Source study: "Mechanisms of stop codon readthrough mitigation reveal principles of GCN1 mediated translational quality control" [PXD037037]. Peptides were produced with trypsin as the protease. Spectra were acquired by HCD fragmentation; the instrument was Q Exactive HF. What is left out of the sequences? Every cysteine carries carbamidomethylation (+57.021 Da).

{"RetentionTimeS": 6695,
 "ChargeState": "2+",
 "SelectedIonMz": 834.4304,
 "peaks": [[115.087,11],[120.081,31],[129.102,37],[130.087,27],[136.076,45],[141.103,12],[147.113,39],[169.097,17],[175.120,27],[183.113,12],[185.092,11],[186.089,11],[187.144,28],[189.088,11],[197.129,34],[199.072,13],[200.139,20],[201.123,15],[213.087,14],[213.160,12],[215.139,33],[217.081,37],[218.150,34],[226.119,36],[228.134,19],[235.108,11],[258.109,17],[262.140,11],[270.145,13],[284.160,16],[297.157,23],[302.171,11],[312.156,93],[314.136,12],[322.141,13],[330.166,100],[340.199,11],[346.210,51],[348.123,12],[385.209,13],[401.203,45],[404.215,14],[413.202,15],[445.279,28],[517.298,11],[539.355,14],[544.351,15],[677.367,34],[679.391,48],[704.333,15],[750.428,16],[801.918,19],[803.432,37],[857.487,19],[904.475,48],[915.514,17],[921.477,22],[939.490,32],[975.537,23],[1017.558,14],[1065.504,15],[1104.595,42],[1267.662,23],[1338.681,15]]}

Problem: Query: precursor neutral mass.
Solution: From (m/z − 1.00728) × 2 we get 1666.846 Da.

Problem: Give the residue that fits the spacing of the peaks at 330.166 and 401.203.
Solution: That is a gap of 71.037, so it matches alanine (A) (residue mass 71.037).

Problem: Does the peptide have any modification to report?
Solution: None.

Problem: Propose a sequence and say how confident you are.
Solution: DTIAYSLTGSDVVGAAK
Probability correct: 0.99

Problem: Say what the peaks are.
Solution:
129.102,y1-H2O
130.087,y1-NH3
136.076,Y immonium
147.113,y1
187.144,int TI-CO
189.088,a2
197.129,int TI-H2O
199.072,b2-H2O
200.139,y2-H2O
201.123,y2-NH3
215.139,int TI
217.081,b2
218.150,y2
228.134,int VGA
235.108,int AY
302.171,a3
312.156,b3-H2O
322.141,int AYS
330.166,b3
346.210,y4
401.203,b4
445.279,y5
544.351,y6
803.432,y9
904.475,y10
1017.558,y11
1104.595,y12
1267.662,y13
1338.681,y14

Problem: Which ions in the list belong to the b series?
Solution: b2, b3 and b4.

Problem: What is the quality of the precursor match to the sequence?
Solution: The calculated value is m/z 834.4280, and the resulting error is +2.9 ppm.